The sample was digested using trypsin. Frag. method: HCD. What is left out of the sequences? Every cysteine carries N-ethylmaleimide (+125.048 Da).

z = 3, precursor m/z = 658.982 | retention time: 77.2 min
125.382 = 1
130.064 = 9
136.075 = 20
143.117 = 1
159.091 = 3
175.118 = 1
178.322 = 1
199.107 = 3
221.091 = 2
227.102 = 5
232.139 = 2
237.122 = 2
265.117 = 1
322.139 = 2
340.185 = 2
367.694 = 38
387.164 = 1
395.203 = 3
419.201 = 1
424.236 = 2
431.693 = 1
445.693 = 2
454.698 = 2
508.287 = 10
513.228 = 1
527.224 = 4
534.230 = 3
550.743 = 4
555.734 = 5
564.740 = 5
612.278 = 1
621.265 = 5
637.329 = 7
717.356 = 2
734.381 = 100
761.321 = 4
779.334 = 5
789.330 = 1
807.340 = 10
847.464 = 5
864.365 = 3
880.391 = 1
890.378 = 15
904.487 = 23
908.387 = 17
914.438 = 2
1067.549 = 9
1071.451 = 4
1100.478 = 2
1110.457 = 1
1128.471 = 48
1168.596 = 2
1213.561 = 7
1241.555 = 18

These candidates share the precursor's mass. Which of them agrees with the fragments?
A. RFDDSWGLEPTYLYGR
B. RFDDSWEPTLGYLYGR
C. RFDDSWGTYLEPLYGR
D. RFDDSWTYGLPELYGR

Answer: D, RFDDSWTYGLPELYGR.

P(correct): 0.99
Explained peaks: 136.075 is imm Y, 159.091 is imm W, 175.118 is y1, 199.107 is PE-CO internal, 221.091 is YG internal, 227.102 is PE internal, 232.139 is y2, 237.122 is TY-CO internal, 265.117 is TY internal, 322.139 is TYG internal, 340.185 is LPE internal, 367.694 is y6++, 395.203 is y3, 419.201 is b3, 424.236 is y7++, 445.693 is b7-H2O++, 454.698 is b7++, 508.287 is y4, 527.224 is b8-H2O++, 534.230 is b4, 555.734 is b9-H2O++, 564.740 is b9++, 612.278 is b10-H2O++, 621.265 is b5, 637.329 is y5, 717.356 is y6-NH3, 734.381 is y6, 789.330 is b6-H2O, 807.340 is b6, 847.464 is y7, 880.391 is a7, 890.378 is b7-H2O, 904.487 is y8, 908.387 is b7, 1067.549 is y9, 1071.451 is b8, 1100.478 is a9, 1110.457 is b9-H2O, 1128.471 is b9, 1168.596 is y10, 1213.561 is a10, 1241.555 is b10